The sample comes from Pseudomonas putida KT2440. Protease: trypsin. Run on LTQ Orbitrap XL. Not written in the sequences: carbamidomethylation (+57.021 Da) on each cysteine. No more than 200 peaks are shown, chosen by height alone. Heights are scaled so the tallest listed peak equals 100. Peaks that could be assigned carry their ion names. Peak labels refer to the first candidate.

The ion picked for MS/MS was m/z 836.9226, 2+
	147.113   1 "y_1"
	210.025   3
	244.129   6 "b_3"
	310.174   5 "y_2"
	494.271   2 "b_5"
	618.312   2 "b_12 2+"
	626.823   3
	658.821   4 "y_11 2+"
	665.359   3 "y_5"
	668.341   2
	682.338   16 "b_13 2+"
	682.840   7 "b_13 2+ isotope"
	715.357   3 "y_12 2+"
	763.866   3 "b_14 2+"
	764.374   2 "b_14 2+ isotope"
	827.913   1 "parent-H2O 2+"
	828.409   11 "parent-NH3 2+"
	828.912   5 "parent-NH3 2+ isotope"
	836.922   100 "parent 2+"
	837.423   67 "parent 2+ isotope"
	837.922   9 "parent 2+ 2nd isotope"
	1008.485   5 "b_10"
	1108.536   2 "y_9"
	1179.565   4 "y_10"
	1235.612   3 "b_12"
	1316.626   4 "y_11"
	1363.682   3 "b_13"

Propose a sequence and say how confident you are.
{"SGVIHAGRDDLNQYK": "very high, 99%"}

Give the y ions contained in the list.
y1, y2, y5, y9, y10, y11 and y12.

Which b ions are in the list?
b3, b5, b10, b12, b13 and b14.